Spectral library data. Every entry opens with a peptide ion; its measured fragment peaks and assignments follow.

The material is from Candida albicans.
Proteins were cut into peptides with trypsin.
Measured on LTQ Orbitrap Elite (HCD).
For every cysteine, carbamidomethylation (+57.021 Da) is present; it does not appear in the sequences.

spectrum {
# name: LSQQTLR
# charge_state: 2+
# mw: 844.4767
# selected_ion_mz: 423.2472
Product m/z|Height|annotation
101.072|276|immonium Q
102.056|62|
105.067|104|
110.072|209|
112.088|54|immonium R-NH3
116.072|65|
120.082|370|
125.108|54|
129.067|88|
129.103|413|
130.087|199|
132.082|95|
136.077|470|
143.119|152|
147.114|262|
155.119|97|
158.093|105|y1-NH3
159.114|74|
169.135|105|
171.114|53|
171.150|60|
173.130|313|a2
175.120|623|y1
181.062|62|
183.114|98|b2-H2O
201.125|159|b2
207.114|65|
210.027|318|
212.022|171|
212.104|77|
216.099|117|internal SQ
217.139|52|
240.099|79|
244.167|72|
248.162|115|
265.119|50|
271.177|62|y2-NH3
288.205|157|y2
313.687|56|
314.184|263|y5-H2O 2+
389.253|270|y3
425.708|104|
499.306|59|y4-H2O
500.286|115|y4-NH3
517.313|503|y4
557.346|78|
559.299|78|
602.292|60|
605.223|121|
622.323|68|
627.362|51|y5-H2O
628.347|206|y5-NH3
645.372|488|y5
648.319|58|
686.389|89|
714.396|118|y6-H2O
715.391|130|
732.404|999|y6
733.313|262|
734.299|86|
736.369|104|
742.387|76|
820.446|72|
824.417|182|
}
Match probability: 99%

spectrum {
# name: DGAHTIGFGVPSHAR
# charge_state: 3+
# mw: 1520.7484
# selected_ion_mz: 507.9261
Product m/z|Height|annotation
110.071|517|immonium H
115.086|71|
120.080|583|immonium F
129.101|362|internal GV-CO
130.086|175|
131.082|79|
136.077|142|
147.114|304|
157.096|61|internal GV
157.134|144|
159.077|120|
173.057|90|b2
173.130|118|
175.120|321|y1
183.114|65|
185.130|132|
199.182|175|
201.125|85|
204.136|80|
224.141|91|
226.120|129|
232.077|108|
235.118|64|
244.094|146|b3
244.167|127|
246.156|61|y2
246.181|92|
261.158|235|
284.154|395|y5 2+
362.207|68|
371.243|80|
381.152|95|b4
383.216|119|y3
397.685|76|
464.189|67|b5-H2O
470.250|295|y4
472.289|102|
480.295|98|
482.200|154|b5
505.197|90|
549.288|74|y5-H2O
550.280|105|y5-NH3
567.303|999|y5
577.275|80|b6-H2O
585.376|90|
595.287|70|b6
603.330|113|
623.279|65|
632.361|72|
652.308|144|b7
657.301|71|
689.380|213|
732.391|63|
736.366|86|
748.354|82|
788.449|175|
812.464|69|
829.511|66|
835.438|63|
838.388|67|b9-H2O
856.400|239|b9
899.480|99|
906.462|62|
955.501|73|
}
Match probability: 99%

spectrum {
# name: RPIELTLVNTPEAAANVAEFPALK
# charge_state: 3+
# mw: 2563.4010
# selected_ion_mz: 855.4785
Product m/z|Height|annotation
101.072|119|
105.067|154|
120.082|296|immonium F
129.103|175|y1-H2O
136.077|188|
147.114|201|y1
159.092|250|
169.098|148|
175.120|186|b3-H2O 2+
181.098|160|
199.109|168|
201.125|139|
214.120|117|internal AAA
216.099|939|
227.104|335|
233.166|141|
255.151|133|
260.199|145|y2
272.178|374|
298.142|364|internal PEA
300.173|173|
329.185|233|
361.185|153|
369.183|152|
387.206|173|
403.252|119|b7-H2O 2+
428.290|694|y4
569.339|235|b10 2+
573.303|493|
575.360|192|y5
653.293|245|
673.880|101|b12-NH3 2+
686.390|191|y6-H2O
692.411|110|b6-H2O
704.404|138|y6
709.402|101|
710.424|213|b6
752.364|217|
775.439|424|y7
799.474|155|
823.510|414|b7
858.468|999|
874.506|113|y8
880.423|374|
894.584|120|a8
922.580|516|b8
928.517|161|
988.549|215|y9
993.504|277|
1029.568|191|
1036.623|285|b9
1059.587|206|y10
1106.588|257|
1109.675|217|a10
1130.633|138|y11
1137.671|450|b10
1143.608|329|
1201.661|102|y12
1205.648|121|
1214.646|335|
1327.723|104|
1403.766|290|
1414.765|290|
1427.764|253|y14
}
Match probability: 99%

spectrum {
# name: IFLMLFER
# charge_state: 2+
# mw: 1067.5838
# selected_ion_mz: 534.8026
Product m/z|Height|annotation
101.072|44|
102.056|75|immonium E
104.054|29|immonium M
110.072|185|
115.087|38|
120.082|999|immonium F
129.103|172|
130.087|77|
136.077|125|
143.119|33|
147.114|123|
157.135|50|
158.093|43|y1-NH3
159.093|47|
167.057|68|
169.134|28|
171.114|31|
173.129|27|
175.120|223|y1
182.083|29|
183.150|33|
185.166|39|
187.145|40|
199.182|40|
201.124|57|
213.161|37|
215.115|27|
215.140|41|
217.138|62|internal LM-CO
226.120|44|
227.177|31|
233.166|502|a2
244.132|27|
245.133|73|internal LM
248.161|36|
249.125|34|internal FE-CO
261.161|267|b2
267.110|37|
277.120|40|internal FE
287.137|31|y2-NH3
299.064|217|
304.164|26|y2
333.158|74|
345.226|43|
351.143|56|
359.030|34|
361.246|29|
374.244|26|b3
415.038|53|
416.264|117|
434.208|56|y3-NH3
446.243|30|
451.232|64|y3
464.228|58|
515.333|155|
564.318|122|y4
628.419|86|
695.360|190|y5
759.352|56|
806.487|52|
808.442|304|y6
858.424|67|
955.513|114|y7
971.501|27|
}
Match probability: 99%